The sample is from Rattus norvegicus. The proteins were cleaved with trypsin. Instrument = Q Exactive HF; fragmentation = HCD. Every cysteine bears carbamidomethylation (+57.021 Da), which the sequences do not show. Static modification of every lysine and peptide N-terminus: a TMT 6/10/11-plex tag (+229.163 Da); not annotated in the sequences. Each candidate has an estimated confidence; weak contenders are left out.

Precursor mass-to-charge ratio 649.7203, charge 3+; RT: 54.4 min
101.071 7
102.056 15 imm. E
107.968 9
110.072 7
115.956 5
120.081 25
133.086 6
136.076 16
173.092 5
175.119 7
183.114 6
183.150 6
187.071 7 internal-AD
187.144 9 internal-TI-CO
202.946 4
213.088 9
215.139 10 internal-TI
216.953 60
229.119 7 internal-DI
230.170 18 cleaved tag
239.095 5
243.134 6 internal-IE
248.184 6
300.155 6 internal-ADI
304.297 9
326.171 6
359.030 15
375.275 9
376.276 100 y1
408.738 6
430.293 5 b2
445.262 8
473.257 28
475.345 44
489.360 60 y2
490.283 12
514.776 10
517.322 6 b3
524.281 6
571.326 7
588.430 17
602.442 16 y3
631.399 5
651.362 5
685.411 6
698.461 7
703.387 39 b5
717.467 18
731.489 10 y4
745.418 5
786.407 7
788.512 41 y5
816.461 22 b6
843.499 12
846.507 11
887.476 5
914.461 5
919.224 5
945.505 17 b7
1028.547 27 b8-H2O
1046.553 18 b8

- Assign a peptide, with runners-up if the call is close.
  SISADIETIGEILK
ID confidence: almost certain
Also possible: none in contention

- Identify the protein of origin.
  Heterogeneous nuclear ribonucleoprotein K (Hnrnpk, P61980), residues 89 to 102; it is shared, with other genes numbering 3.